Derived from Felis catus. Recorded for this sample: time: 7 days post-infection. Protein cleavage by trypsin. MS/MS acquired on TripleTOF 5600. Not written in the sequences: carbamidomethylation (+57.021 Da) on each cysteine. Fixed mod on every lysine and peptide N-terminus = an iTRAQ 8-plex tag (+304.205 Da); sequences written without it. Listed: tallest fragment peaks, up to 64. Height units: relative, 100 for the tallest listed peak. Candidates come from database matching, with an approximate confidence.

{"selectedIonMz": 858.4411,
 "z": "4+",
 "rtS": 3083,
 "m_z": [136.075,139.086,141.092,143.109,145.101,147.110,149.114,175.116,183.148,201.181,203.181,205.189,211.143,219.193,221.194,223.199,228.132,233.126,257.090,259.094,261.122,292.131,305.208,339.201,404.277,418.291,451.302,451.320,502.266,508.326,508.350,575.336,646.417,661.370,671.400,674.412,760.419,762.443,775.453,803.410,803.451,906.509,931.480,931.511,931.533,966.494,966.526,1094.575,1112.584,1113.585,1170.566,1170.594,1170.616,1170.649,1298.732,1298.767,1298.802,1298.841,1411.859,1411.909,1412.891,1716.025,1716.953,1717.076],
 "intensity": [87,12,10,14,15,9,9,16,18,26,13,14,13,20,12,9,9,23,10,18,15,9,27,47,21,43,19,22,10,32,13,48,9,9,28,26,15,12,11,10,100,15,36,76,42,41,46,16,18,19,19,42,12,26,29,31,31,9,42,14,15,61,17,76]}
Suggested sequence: VGNVEYFGLGGYAGFPLQYYPYYGK
Certainty: probable, 90%
Mods: only the fixed ones
Calculated monoisotopic mass: 3429.7535 Da
Precursor mass error: -5.3 ppm
Explained intensity: 36%
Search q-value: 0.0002
Organism: Felis catus
Assignments: imm Y (136.075), internal-GLG (228.132), internal-PLQ (339.201), b1 (404.277), y1 (451.320), internal-PLQY (502.266), b3 (575.336), a4 (646.417), y3 (671.400), b4 (674.412), a5 (775.453), b5 (803.451), y5 (931.511), b6 (966.526), y6 (1094.575), b7 (1113.585), b8 (1170.616)